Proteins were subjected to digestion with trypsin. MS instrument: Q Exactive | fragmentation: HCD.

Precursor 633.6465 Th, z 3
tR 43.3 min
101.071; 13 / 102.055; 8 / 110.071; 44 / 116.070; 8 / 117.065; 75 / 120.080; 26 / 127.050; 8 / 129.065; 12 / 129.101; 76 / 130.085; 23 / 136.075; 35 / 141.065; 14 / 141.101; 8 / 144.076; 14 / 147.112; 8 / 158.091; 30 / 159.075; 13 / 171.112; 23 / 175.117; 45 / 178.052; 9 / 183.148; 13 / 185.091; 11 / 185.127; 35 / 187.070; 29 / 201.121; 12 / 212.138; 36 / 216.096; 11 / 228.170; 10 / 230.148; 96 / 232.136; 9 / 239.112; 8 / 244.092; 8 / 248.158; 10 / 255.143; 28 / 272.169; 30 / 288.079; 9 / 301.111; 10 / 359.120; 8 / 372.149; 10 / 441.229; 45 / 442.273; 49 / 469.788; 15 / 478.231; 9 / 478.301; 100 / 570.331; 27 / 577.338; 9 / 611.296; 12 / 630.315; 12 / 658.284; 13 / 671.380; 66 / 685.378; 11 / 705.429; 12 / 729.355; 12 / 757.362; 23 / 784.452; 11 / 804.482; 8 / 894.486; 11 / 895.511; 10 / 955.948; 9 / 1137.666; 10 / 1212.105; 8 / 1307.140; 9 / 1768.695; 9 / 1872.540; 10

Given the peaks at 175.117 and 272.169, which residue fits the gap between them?
With a residue mass of 97.053, proline (P) matches the gap of 97.052.

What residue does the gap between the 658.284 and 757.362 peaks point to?
A gap of 99.078 fits valine (V), residue mass 99.068.

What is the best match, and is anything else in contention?
(cam)-TFHTGGVAGDDITQGLPR [strong]

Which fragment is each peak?
175.117 y1; 272.169 y2; 442.273 y4; 570.331 y5; 671.380 y6; 784.452 y7; 159.075 b1; 658.284 b6; 757.362 b7; 158.091 y1-NH3; 255.143 y2-NH3; 216.096 int TGG; 244.092 int AGD; 288.079 int GDD; 359.120 int AGDD; 101.071 imm Q; 110.071 imm H; 120.080 imm F

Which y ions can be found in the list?
y1, y2, y4, y5, y6 and y7.

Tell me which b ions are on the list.
b1, b6 and b7.

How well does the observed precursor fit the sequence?
With a calculated m/z of 633.6500, the error comes to -5.6 ppm.